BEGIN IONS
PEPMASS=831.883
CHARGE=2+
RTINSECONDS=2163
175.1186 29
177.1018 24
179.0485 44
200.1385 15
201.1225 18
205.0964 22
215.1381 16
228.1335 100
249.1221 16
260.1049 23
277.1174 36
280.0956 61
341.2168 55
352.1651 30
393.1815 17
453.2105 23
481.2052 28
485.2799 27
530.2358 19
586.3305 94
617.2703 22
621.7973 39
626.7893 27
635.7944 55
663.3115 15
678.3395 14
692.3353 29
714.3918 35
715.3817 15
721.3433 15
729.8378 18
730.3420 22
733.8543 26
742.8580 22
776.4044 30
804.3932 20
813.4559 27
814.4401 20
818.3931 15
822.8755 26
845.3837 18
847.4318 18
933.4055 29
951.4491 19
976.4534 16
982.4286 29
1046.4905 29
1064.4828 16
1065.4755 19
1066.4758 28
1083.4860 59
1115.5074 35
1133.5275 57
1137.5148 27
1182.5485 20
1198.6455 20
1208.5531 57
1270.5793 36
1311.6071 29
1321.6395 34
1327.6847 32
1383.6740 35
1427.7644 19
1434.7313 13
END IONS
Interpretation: GFFEVTHDISHLTC(+57.02) - 0.99
Elemental formula: C74H107N19O23S
Monoisotopic mass: 1661.7508 Da
Bond coverage: 12 of 13
Precursor neutral mass: 1661.751 Da
Specificity: one end was not made by the enzyme
Order not fixed by the main ion series: G1-F2
Fragment ions: 179.0485 (y1), 280.0956 (y2), 393.1815 (y3), 530.2358 (y4), 617.2703 (y5), 730.3420 (y6), 845.3837 (y7), 982.4286 (y8), 1083.4860 (y9), 1182.5485 (y10), 1311.6071 (y11), 729.8378 (y12^2+), 205.0964 (b2), 352.1651 (b3), 481.2052 (b4), 818.3931 (b7), 933.4055 (b8), 1046.4905 (b9), 1133.5275 (b10), 1270.5793 (b11), 635.7944 (b11^2+), 1383.6740 (b12), 692.3353 (b12^2+), 742.8580 (b13^2+), 1065.4755 (y9-H2O), 663.3115 (b6-H2O), 1115.5074 (b10-H2O), 626.7893 (b11-H2O^2+), 733.8543 (b13-H2O^2+), 177.1018 (a2), 453.2105 (a4), 822.8755 (prec-H2O^2+), 201.1225 (internal-VT), 215.1381 (internal-LT), 249.1221 (internal-FE-CO), 277.1174 (internal-FE)

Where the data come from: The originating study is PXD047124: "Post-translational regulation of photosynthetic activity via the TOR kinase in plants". Sample species: Nicotiana benthamiana. The digesting enzyme was trypsin. The fragmentation method was HCD, and the measurements were made on Q Exactive.